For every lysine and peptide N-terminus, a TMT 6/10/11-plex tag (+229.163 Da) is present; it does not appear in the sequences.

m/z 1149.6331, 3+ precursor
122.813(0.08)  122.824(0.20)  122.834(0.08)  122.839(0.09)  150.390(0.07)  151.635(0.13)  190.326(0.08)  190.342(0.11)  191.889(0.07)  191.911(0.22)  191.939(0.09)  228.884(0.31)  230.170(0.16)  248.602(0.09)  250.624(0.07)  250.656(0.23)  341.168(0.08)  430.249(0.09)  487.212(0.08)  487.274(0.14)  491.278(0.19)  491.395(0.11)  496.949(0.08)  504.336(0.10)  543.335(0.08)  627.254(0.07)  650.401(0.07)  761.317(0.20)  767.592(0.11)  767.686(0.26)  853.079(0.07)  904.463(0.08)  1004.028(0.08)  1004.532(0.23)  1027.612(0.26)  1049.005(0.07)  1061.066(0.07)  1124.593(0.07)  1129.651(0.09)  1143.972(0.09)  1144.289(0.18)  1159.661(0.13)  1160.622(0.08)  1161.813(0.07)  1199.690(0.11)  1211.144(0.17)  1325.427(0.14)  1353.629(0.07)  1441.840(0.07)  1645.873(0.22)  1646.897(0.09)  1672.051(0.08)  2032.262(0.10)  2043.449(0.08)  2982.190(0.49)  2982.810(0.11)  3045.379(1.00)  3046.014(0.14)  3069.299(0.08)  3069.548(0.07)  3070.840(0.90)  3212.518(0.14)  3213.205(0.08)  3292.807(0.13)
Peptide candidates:
  AEITSGDLDQFKQDLQATPGANALQK (confidence 60%)
Precursor neutral mass: 3445.877 Da
Peak annotations:
m/z 504.336: y2
m/z 1027.612: y8
m/z 1199.690: y10
m/z 430.249: b2
m/z 543.335: b3
m/z 1004.028: b14 2+
m/z 1124.593: b16 2+
m/z 1143.972: parent-NH3 3+
m/z 230.170: tag ion

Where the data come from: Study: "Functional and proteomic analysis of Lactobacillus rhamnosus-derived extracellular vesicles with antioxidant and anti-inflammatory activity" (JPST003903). Biological source: Lacticaseibacillus rhamnosus. The study compares the proteomes of naturally secreted extracellular vesicles (EVs) and artificially generated cell-derived vesicles (CDVs) from a water kefir isolate of Lactobacillus rhamnosus. The vesicle types were also compared in antioxidant and anti-inflammatory cell assays. Six samples were TMT 6-plex labelled and pooled into one LC-MS/MS run. Recorded for this sample: strain: BS-Pro-8 (KCTC 15876BP); material: bacterial vesicles (extracellular vesicles and cell-derived vesicles, pooled); method: TMT 6-plex, nano-LC C18, Orbitrap Exploris 480; tmt channels: extracellular vesicles and cell-derived vesicles. The proteins were cleaved with trypsin. Fragmentation type: HCD.